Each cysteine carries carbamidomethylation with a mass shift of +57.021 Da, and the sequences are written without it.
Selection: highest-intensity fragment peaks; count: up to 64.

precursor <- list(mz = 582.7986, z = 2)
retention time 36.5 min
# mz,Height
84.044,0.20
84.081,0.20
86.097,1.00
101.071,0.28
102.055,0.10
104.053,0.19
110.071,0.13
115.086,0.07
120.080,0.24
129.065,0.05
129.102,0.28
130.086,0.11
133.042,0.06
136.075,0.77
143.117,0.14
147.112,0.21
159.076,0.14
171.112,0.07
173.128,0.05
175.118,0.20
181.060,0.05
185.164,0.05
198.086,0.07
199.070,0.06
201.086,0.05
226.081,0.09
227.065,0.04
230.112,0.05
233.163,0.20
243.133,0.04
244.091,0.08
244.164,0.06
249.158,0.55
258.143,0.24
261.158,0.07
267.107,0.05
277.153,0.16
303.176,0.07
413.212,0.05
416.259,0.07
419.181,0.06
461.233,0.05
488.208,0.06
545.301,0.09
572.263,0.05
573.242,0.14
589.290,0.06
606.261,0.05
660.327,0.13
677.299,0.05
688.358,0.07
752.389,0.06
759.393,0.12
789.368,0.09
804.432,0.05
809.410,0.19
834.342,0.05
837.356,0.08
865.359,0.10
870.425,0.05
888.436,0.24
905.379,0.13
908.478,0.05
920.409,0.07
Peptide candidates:
1) YLEAVQQADK, firm
Modifications: none
Chemical formula: C51H81N13O18
Precursor mass error: +0.3 ppm
Bond coverage: 6 of 9
From protein: Catenin, beta like 1 (CTNNBL1, A0A671YJV9)
Residues: 461-470
Observed mass: 1163.583 Da
Stretches of unproven order: Y1-L2, Q7-D9
Annotated peaks:
mz,ion
147.112,y1
461.233,y4
589.290,y5
688.358,y6
759.393,y7
888.436,y8
277.153,b2
129.102,y1-H2O
130.086,y1-NH3
572.263,y5-NH3
870.425,y8-H2O
249.158,a2
84.044,imm(E-H2O)
84.081,imm(K-NH3)
86.097,imm(L/I)
101.071,imm(Q)
102.055,imm(E)
136.075,imm(Y)

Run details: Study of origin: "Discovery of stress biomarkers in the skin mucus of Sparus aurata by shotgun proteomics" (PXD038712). The biological material was derived from Sparus aurata. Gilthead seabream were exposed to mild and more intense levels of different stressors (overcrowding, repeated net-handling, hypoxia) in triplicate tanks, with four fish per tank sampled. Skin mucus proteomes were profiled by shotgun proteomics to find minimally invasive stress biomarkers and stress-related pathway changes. The proteins had been digested by trypsin. Instrument for these spectra: Q Exactive.